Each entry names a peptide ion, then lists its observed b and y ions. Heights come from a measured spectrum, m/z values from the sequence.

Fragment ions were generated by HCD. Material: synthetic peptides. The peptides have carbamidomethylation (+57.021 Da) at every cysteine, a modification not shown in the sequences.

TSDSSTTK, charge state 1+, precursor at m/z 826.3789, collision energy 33
BEGIN PEAKS
(523.272; 999) y(5)
(349.208; 819) y(3)
(248.160; 659) y(2)
(436.240; 619) y(4)
(304.114; 400) b(3)
(638.299; 340) y(6)
(391.146; 330) b(4)
(147.113; 270) y(1)
(189.087; 250) b(2)
(725.331; 190) y(7)
(478.178; 80) b(5)
(579.226; 60) b(6)
(680.273; 40) b(7)
END PEAKS

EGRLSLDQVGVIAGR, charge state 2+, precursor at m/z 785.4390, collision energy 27
BEGIN PEAKS
(720.918; 999) y(14)++
(771.400; 929) b(7)
(799.478; 919) y(8)
(175.119; 160) y(1)
(343.172; 130) b(3)
(1227.706; 110) y(12)
(572.352; 100) y(6)
(1114.621; 100) y(11)
(914.505; 90) y(9)
(1154.616; 90) b(11)
(303.178; 80) y(3)
(416.262; 80) y(4)
(577.812; 70) b(11)++
(692.407; 60) y(13)++
(1055.548; 60) b(10)
(528.278; 50) b(10)++
(656.373; 50) b(6)
(1267.700; 50) b(12)
(1395.759; 50) b(14)
(232.140; 40) y(2)
(671.420; 40) y(7)
(998.527; 40) b(9)
(1027.589; 40) y(10)
(450.233; 30) b(8)++
(456.257; 30) b(4)
(634.354; 30) b(12)++
END PEAKS

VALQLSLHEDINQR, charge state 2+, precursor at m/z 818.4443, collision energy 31
BEGIN PEAKS
(1111.549; 999) y(9)
(911.433; 879) y(7)
(1224.633; 559) y(10)
(774.374; 440) y(6)
(1024.517; 350) y(8)
(171.113; 310) b(2)
(733.392; 310) y(12)++
(412.255; 240) b(4)
(1352.692; 220) y(11)
(284.197; 200) b(3)
(175.119; 190) y(1)
(456.220; 160) y(7)++
(612.820; 160) y(10)++
(768.910; 160) y(13)++
(676.849; 130) y(11)++
(556.278; 100) y(9)++
(525.340; 80) b(5)
(862.515; 70) b(8)
(1465.776; 50) y(12)
(612.372; 40) b(6)
(512.762; 30) y(8)++
(1106.584; 30) b(10)
(530.305; 20) y(4)
(725.456; 20) b(7)
(1461.770; 20) b(13)
(1219.668; 10) b(11)
END PEAKS

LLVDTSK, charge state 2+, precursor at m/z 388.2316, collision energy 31
BEGIN PEAKS
(549.288; 999) y(5)
(335.193; 420) y(3)
(662.372; 410) y(6)
(450.219; 290) y(4)
(234.145; 210) y(2)
(227.175; 190) b(2)
(147.113; 110) y(1)
(331.690; 10) y(6)++
END PEAKS

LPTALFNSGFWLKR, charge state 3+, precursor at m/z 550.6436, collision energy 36
BEGIN PEAKS
(1007.542; 999) y(8)
(602.377; 899) y(4)
(893.499; 829) y(7)
(1154.611; 729) y(9)
(806.467; 679) y(6)
(577.809; 500) y(9)++
(416.298; 490) y(3)
(175.119; 480) y(1)
(383.229; 360) b(4)
(749.446; 360) y(5)
(669.870; 350) y(11)++
(720.393; 310) y(12)++
(634.351; 290) y(10)++
(303.214; 280) y(2)
(504.275; 260) y(8)++
(211.144; 200) b(2)
(301.692; 180) y(4)++
(447.253; 150) y(7)++
(1267.695; 150) y(10)
(403.737; 80) y(6)++
(496.313; 80) b(5)
(768.920; 80) y(13)++
(312.192; 60) b(3)
(375.227; 60) y(5)++
(1338.732; 60) y(11)
(643.381; 50) b(6)
(757.424; 30) b(7)
(1439.779; 20) y(12)
(901.478; 10) b(9)
END PEAKS

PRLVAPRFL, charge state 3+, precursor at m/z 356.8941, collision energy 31
BEGIN PEAKS
(532.324; 999) y(4)
(254.161; 569) b(2)
(466.314; 440) b(4)
(367.245; 390) b(3)
(603.361; 230) y(5)
(266.666; 150) y(4)++
(435.271; 100) y(3)
(184.126; 90) b(3)++
(233.660; 80) b(4)++
(395.756; 70) b(7)++
(537.351; 70) b(5)
(486.311; 50) y(8)++
(132.102; 30) y(1)
(279.170; 20) y(2)
(469.290; 20) b(8)++
(269.179; 10) b(5)++
(702.430; 10) y(6)
END PEAKS

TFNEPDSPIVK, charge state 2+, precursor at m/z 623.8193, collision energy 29
BEGIN PEAKS
(755.430; 999) y(7)
(998.515; 470) y(9)
(249.123; 280) b(2)
(543.350; 180) y(5)
(363.166; 150) b(3)
(884.472; 140) y(8)
(456.318; 130) y(4)
(492.209; 110) b(4)
(378.219; 90) y(7)++
(147.113; 80) y(1)
(246.181; 50) y(2)
(658.377; 50) y(6)
END PEAKS

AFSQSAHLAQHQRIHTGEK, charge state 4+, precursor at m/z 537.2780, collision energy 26
BEGIN PEAKS
(643.333; 999) y(17)+++
(692.356; 110) y(18)+++
(219.113; 80) b(2)
(571.629; 50) b(15)+++
(856.951; 50) y(15)++
(614.322; 40) y(16)+++
(147.113; 20) y(1)
(652.845; 20) y(11)++
(709.387; 20) y(12)++
(306.145; 10) b(3)
(777.916; 10) y(13)++
(813.435; 10) y(14)++
END PEAKS

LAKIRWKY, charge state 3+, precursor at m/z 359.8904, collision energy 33
BEGIN PEAKS
(765.441; 999) y(5)
(482.790; 330) y(7)++
(652.357; 330) y(4)
(182.081; 310) y(1)
(447.271; 250) y(6)++
(310.176; 100) y(2)
(893.536; 70) y(6)
(185.128; 60) b(2)
(313.223; 50) b(3)
(496.255; 40) y(3)
(383.224; 30) y(5)++
END PEAKS